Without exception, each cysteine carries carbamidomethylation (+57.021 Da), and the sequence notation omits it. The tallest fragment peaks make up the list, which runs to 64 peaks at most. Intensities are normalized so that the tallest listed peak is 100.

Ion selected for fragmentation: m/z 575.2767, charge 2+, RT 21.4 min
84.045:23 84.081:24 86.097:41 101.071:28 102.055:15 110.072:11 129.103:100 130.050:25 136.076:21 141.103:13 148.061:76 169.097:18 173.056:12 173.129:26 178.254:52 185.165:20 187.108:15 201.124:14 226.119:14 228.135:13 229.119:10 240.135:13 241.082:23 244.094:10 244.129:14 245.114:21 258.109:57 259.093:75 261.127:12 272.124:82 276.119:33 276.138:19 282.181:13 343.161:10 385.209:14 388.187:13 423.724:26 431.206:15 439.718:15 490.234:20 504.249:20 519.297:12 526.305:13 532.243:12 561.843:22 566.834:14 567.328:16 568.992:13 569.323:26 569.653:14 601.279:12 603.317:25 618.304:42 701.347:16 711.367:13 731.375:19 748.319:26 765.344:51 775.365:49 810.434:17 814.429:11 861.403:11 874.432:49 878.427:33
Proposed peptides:
  GDVLM(ox)KDVQE - very strong, 99%
Mass error: +0.4 ppm | Matched intensity: 63% | Bonds covered: 7 of 9 | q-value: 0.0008 | Protein match: Protein LLP homolog (LLPH, Q9BRT6) | Protein positions: 37-46 | Taxon: Homo sapiens | Neutral mass: 1148.539 Da | Specificity: one end was not made by the enzyme | Residues whose order the peaks leave open: G1-D2, K6-D7
Fragment assignments:
| m/z | ion |
|---|---|
| 84.045 | imm(E-H2O) |
| 84.081 | imm(K-NH3) |
| 86.097 | imm(L/I) |
| 101.071 | imm(Q) |
| 102.055 | imm(E) |
| 130.050 | y1-H2O |
| 148.061 | y1 |
| 173.056 | b2 |
| 228.135 | int. VQ |
| 244.129 | a3 |
| 258.109 | y2-H2O |
| 259.093 | y2-NH3 |
| 261.127 | int. LM(ox) |
| 272.124 | b3 |
| 276.119 | y2 |
| 276.138 | int. M(ox)K |
| 343.161 | int. DVQ |
| 385.209 | b4 |
| 388.187 | b7++ |
| 431.206 | y7-NH3++ |
| 439.718 | y7++ |
| 490.234 | int. M(ox)KDV |
| 504.249 | a5 |
| 532.243 | b5 |
| 601.279 | y5-NH3 |
| 618.304 | y5 |
| 701.347 | y6-CH4SO |
| 711.367 | b7-CH4SO |
| 748.319 | y6-NH3 |
| 765.344 | y6 |
| 775.365 | b7 |
| 810.434 | b8-CH4SO |
| 814.429 | y7-CH4SO |
| 861.403 | y7-NH3 |
| 874.432 | b8 |
| 878.427 | y7 |

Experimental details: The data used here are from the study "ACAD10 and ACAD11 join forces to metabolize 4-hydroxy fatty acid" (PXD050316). Species sampled: Homo sapiens. Experimental condition: material: cell lysate affinity pull-down; extract: anti-HA pull-down. Digestion enzyme: Glu-C. Instrument: Orbitrap Fusion Lumos; fragmentation: HCD.